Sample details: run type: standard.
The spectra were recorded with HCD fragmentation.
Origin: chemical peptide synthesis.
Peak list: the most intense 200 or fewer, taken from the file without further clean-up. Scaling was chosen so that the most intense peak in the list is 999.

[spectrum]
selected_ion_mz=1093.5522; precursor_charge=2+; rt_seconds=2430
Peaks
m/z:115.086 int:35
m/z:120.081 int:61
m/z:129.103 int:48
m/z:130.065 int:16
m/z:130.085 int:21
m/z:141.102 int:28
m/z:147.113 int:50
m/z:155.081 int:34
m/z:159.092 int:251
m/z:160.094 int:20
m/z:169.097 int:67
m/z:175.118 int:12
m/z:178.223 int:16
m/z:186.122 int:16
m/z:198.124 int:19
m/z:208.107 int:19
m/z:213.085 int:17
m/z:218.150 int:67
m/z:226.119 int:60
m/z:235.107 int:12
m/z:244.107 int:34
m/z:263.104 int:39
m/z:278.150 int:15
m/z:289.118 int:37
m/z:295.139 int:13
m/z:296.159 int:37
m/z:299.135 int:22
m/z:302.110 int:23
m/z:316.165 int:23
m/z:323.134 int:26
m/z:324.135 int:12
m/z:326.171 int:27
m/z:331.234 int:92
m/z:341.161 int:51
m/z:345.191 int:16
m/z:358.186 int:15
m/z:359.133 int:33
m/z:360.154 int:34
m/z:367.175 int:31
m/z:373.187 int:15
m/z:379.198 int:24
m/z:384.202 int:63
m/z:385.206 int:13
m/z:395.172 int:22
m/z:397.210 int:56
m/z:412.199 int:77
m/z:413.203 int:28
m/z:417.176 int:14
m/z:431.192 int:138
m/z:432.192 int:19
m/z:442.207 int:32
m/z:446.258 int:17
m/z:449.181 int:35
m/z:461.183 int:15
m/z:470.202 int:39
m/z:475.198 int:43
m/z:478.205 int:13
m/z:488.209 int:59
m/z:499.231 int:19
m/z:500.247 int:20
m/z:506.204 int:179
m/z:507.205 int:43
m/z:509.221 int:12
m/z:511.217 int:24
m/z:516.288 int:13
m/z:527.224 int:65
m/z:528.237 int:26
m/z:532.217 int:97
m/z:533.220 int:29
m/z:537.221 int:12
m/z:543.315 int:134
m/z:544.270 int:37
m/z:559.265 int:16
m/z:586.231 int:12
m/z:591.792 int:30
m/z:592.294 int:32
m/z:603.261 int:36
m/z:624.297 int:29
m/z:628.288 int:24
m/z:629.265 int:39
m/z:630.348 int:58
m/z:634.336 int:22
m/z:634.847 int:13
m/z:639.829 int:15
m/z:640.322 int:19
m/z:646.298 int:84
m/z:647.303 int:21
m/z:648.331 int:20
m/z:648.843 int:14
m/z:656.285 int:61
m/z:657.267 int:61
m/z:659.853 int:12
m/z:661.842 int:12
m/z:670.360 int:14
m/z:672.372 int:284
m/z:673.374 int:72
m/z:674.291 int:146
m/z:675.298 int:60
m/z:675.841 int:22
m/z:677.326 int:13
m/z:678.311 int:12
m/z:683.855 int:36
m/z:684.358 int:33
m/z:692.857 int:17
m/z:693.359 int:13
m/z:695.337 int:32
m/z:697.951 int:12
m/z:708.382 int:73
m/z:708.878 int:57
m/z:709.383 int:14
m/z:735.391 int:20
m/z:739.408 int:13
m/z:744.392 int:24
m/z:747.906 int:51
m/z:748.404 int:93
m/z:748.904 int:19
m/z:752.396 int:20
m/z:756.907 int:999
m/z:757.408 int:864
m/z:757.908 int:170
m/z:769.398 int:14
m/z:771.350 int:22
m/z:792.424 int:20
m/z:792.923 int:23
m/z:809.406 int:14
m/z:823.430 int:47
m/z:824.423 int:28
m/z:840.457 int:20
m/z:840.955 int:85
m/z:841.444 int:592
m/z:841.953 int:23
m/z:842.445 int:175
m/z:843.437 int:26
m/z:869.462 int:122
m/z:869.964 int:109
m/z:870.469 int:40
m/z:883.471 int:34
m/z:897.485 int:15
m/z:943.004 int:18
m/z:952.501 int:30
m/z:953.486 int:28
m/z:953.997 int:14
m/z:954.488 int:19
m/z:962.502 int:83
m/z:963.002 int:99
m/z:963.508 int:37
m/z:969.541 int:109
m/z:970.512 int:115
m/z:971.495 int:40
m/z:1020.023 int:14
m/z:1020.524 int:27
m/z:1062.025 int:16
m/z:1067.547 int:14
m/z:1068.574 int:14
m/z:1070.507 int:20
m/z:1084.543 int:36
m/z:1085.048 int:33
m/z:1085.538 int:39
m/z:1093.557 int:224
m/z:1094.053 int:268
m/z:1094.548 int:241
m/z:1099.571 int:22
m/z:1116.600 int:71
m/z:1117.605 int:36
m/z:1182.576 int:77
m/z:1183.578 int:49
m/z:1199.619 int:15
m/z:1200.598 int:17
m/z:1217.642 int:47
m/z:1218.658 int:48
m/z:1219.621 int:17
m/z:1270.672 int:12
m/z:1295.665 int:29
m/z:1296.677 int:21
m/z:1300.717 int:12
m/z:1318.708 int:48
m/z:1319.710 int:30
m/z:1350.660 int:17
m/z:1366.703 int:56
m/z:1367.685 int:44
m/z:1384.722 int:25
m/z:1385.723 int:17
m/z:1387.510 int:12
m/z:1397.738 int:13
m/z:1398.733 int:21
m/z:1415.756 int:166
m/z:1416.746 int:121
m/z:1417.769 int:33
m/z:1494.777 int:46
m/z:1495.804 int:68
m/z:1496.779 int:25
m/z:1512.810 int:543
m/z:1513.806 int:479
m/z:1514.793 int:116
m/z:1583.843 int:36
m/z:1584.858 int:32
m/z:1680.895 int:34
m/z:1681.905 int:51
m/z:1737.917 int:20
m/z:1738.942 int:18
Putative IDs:
#1 FDWGPAPPTTFKPNSPDLAK - 99%
Molecular formula: C103H148N24O29
Calculated mass: 2185.0844 Da
Precursor error: +2.5 ppm
Intensity explained: 75%
Backbone bonds with an ion: 19 of 19
Measured neutral mass: 2185.090 Da
Fragment annotation: 120.081 imm F; 129.103 y1-18; 130.085 y1-17; 141.102 PA-28 internal; 147.113 y1; 155.081 GP internal; 159.092 imm W; 160.094 imm W iso1; 169.097 PA internal; 213.085 PD internal; 218.150 y2; 226.119 GPA internal; 235.107 a2; 244.107 WG internal; 263.104 b2; 278.150 PPT-18 internal; 296.159 PPT internal; 299.135 PNS internal; 326.171 PDL internal; 331.234 y3; 341.161 WGP internal; 359.133 DWG internal; 397.210 PPTT internal; 412.199 WGPA internal; 413.203 SPDL internal; 446.258 y4; 449.181 b3; 506.204 b4; 507.205 b4 iso1; 511.217 PNSPD internal; 543.315 y5; 603.261 b5; 624.297 PNSPDL internal; 630.348 y6; 646.298 a6; 647.303 a6 iso1; 656.285 b6-18; 659.853 y12^2; 672.372 PPTTFK internal; 673.374 PPTTFK internal iso1; 674.291 b6; 675.298 b6 iso1; 708.382 y13^2; 708.878 y13^2 iso1; 709.383 y13^2 iso2; 744.392 y7; 747.906 y14-18^2; 748.404 y14-17^2; 748.904 y14-17^2 iso1; 756.907 y14^2; 757.408 y14^2 iso1; 757.908 y14^2 iso2; 771.350 b7; 792.424 y15^2; 792.923 y15^2 iso1; 823.430 y8-18; 824.423 y8-17; 840.955 y16^2; 841.444 y8; 842.445 y8 iso1; 869.462 y17^2; 869.964 y17^2 iso1; 870.469 y17^2 iso2; 952.501 y9-17; 953.486 y18-18^2; 962.502 y18^2; 963.002 y18^2 iso1; 963.508 y18^2 iso2; 969.541 y9; 1020.023 y19^2; 1020.524 y19^2 iso1; 1070.507 b10; 1084.543 precursor-18^2; 1085.048 precursor-18^2 iso1; 1093.557 precursor^2; 1094.053 precursor^2 iso1; 1094.548 precursor^2 iso2; 1099.571 y10-17; 1116.600 y10; 1117.605 y10 iso1; 1217.642 y11; 1318.708 y12; 1319.710 y12 iso1; 1397.738 y13-18; 1398.733 y13-17; 1415.756 y13; 1494.777 y14-18; 1512.810 y14; 1513.806 y14 iso1; 1583.843 y15; 1584.858 y15 iso1; 1680.895 y16; 1681.905 y16 iso1; 1737.917 y17